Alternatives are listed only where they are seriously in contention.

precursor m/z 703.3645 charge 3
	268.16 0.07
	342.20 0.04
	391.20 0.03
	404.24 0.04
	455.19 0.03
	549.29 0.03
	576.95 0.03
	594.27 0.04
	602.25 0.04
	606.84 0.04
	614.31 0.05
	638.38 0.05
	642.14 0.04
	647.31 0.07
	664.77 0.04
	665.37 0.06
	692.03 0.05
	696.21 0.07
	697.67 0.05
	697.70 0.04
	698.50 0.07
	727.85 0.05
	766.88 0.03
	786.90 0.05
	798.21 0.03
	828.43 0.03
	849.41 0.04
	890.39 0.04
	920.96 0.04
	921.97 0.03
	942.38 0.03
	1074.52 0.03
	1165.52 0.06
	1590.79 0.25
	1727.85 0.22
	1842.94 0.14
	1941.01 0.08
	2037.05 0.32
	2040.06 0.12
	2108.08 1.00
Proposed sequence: APVLHFYVRPSGHEGAASGR, 0.90
Formula: C94H142N30O26
Monoisotopic mass: 2107.0712 Da
Error: +0.2 ppm
Explained intensity: 32%
Bond coverage: 7 of 19
Taxon: Mus musculus
Measured neutral mass: 2107.072 Da
Residues whose order the peaks leave open: P2-V3, H5-F6, V8-H13, G15-R20
Marked peaks:
- y7, 647.31
- y16, 1727.85
- y17²⁺, 920.96
- y17³⁺, 614.31
- y19, 2037.05
- b3, 268.16
- b6, 665.37
- b7, 828.43
- b14, 1590.79
- b14-H2O²⁺, 786.90

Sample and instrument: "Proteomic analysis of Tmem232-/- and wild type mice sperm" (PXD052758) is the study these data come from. organism=Mus musculus. The sample: material: sperm from caudal epididymis; time: 8 weeks old; multiplexed genotypes: Tmem232 knockout and wild type. The protease here was trypsin. Which instrument? timsTOF Pro. Fragment peaks have been charge-reduced to 1+ wherever their charge could be determined.